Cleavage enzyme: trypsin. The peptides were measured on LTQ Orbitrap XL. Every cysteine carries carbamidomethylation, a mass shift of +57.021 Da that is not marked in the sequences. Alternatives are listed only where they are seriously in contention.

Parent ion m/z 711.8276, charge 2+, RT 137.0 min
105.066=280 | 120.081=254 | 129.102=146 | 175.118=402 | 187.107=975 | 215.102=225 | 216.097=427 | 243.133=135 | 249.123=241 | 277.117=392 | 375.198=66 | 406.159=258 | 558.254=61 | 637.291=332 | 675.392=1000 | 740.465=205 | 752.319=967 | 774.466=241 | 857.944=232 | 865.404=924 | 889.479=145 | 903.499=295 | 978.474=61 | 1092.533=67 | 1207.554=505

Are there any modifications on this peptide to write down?
None.

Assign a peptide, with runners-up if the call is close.
SQDNLIDFDAER (99%)

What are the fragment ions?
120.081  F immonium
175.118  y1
216.097  b2
375.198  y3
558.254  b5
637.291  y5
752.319  y6
865.404  y7
978.474  y8
1092.533  y9
1207.554  y10

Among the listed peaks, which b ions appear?
b2 and b5.

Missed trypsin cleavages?
No site was missed.

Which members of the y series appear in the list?
y1, y3, y5, y6, y7, y8, y9 and y10.

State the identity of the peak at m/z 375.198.
The ion y3 gives the peak at m/z 375.198; it corresponds to the last 3 residues (AER), charge 1+.